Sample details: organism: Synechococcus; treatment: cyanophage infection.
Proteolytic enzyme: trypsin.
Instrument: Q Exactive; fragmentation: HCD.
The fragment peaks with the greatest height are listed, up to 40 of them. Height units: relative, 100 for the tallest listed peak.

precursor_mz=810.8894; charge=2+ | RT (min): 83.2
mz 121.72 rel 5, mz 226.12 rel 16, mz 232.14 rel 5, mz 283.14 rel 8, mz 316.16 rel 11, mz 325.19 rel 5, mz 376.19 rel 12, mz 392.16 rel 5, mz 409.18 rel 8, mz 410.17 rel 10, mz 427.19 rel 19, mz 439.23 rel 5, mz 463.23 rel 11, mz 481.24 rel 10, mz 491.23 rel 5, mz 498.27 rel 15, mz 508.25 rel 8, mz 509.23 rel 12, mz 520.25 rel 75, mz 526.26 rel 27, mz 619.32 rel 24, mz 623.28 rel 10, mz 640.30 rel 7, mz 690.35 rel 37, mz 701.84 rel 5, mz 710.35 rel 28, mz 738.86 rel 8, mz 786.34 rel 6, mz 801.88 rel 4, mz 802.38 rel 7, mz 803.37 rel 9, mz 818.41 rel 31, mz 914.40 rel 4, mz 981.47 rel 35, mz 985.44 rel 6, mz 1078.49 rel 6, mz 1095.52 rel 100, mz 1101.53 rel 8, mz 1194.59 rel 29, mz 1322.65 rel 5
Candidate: SGGPQVNYQAVGSGSGR
Est. probability: 99%
Other possibilities: none
Molecular formula: C66H105N23O25
Calculated mass: 1619.7652 Da
Matched intensity: 94%
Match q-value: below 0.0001
Measured neutral mass: 1619.764 Da
Residues whose order the peaks leave open: S1-G2, G14-S15, G16-R17
Peak annotations: internal PQ (226.12); y2 (232.14); internal GPQ (283.14); internal PQV (325.19); y4 (376.19); b5-H2O (409.18); b5-NH3 (410.17); b5 (427.19); internal PQVN (439.23); y5 (463.23); a6 (498.27); b6-H2O (508.25); b6-NH3 (509.23); y6 (520.25); b6 (526.26); y7 (619.32); b7-NH3 (623.28); b7 (640.30); y8 (690.35); y14-NH3++ (701.84); y14++ (710.35); y15++ (738.86); b8-NH3 (786.34); precursor-H2O++ (801.88); precursor-NH3++ (802.38); b8 (803.37); y9 (818.41); b9-NH3 (914.40); y10 (981.47); b10-NH3 (985.44); y11-NH3 (1078.49); y11 (1095.52); b11 (1101.53); y12 (1194.59); y13 (1322.65)